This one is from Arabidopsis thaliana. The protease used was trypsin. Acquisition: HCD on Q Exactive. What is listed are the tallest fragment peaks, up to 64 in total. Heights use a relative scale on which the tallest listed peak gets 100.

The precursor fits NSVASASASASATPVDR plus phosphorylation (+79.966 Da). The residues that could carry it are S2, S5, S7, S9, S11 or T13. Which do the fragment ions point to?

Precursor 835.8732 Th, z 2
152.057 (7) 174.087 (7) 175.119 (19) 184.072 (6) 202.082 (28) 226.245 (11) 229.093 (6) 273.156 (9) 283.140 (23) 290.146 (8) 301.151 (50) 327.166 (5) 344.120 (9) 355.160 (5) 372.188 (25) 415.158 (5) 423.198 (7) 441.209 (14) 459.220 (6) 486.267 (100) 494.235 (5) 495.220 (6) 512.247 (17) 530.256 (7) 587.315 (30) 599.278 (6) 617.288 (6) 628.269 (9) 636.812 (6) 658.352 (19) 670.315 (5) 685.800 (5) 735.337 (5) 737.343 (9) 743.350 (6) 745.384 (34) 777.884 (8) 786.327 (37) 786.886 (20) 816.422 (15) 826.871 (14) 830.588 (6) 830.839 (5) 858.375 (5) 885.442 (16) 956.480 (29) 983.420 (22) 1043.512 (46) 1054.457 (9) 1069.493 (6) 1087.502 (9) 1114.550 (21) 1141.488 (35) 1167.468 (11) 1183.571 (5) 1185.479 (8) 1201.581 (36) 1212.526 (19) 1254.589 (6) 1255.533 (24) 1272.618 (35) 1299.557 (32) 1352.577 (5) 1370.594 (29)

Supporting ion data: b7 at 617.288, y9 at 983.420 and y10 at 1054.457. Fit: S9, not S7. A modification at S9 accounts for y7 at 745.384 and y8 at 816.422, whereas one at S11 does not. For y9 at 983.420, y11 at 1141.488 and y12 at 1212.526, S9 gives a match and placement on S5 gives none. It is on S9, making the peptide NSVASASAS(ph)ASATPVDR.

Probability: 99%
Labelled peaks: y1 = 175.119 | y2 = 290.146 | y4 = 486.267 | y5 = 587.315 | y6 = 658.352 | y7 = 745.384 | y8 = 816.422 | y9 = 983.420 | y10 = 1054.457 | y11 = 1141.488 | y12 = 1212.526 | y13 = 1299.557 | y14 = 1370.594 | y14^2 = 685.800 | y15^2 = 735.337 | b2 = 202.082 | b3 = 301.151 | b4 = 372.188 | b5 = 459.220 | b6 = 530.256 | b7 = 617.288 | b13 = 1185.479 | y9-H3PO4 = 885.442 | y10-H3PO4 = 956.480 | y11-H3PO4 = 1043.512 | y12-H3PO4 = 1114.550 | y13-H3PO4 = 1201.581 | y14-H3PO4 = 1272.618 | y14-H2O = 1352.577 | y14-H3PO4^2 = 636.812 | b2-H2O = 184.072 | b3-H2O = 283.140 | b4-NH3 = 355.160 | b5-H2O = 441.209 | b6-H2O = 512.247 | b7-H2O = 599.278 | b8-H2O = 670.315 | b13-H3PO4 = 1087.502 | b13-H2O = 1167.468 | a2 = 174.087 | a3 = 273.156 | p-H3PO4^2 = 786.886 | p-H2O^2 = 826.871